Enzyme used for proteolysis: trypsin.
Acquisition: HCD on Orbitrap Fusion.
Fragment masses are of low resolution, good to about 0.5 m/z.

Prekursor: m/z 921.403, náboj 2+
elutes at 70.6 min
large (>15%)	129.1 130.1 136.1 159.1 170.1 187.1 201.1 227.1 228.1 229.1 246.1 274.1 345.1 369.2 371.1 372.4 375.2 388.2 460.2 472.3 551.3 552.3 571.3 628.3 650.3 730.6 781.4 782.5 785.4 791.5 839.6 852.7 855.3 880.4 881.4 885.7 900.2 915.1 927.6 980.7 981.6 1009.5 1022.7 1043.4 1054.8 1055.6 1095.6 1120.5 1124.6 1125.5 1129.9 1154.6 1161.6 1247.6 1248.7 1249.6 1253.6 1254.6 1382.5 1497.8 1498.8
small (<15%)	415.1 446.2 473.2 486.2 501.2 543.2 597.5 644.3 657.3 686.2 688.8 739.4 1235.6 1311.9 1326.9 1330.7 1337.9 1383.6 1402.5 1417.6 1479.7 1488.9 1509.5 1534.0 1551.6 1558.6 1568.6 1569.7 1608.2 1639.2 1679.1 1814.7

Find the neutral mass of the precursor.
A neutral mass of 1840.791 Da follows from (m/z − 1.00728) × 2.

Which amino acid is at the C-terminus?
Arginine (R).

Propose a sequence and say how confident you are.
{"SWADEEDEVMVYGGVR": 0.98}

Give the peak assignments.
136.1,Y immonium
159.1,W immonium
246.1,a2
274.1,b2 or y2
345.1,b3
371.1,y4-NH3
388.2,y4
460.2,b4
551.3,y5
552.3,y5 isotope
571.3,b5-H2O
650.3,y6
781.4,y7
782.5,y7 isotope
880.4,y8
881.4,y8 isotope
1009.5,y9
1043.4,b9-H2O
1124.6,y10
1125.5,y10 isotope
1235.6,y11-H2O
1253.6,y11
1254.6,y11 isotope
1382.5,y12
1383.6,y12 isotope
1479.7,y13-H2O
1497.8,y13
1498.8,y13 isotope
1551.6,y14-NH3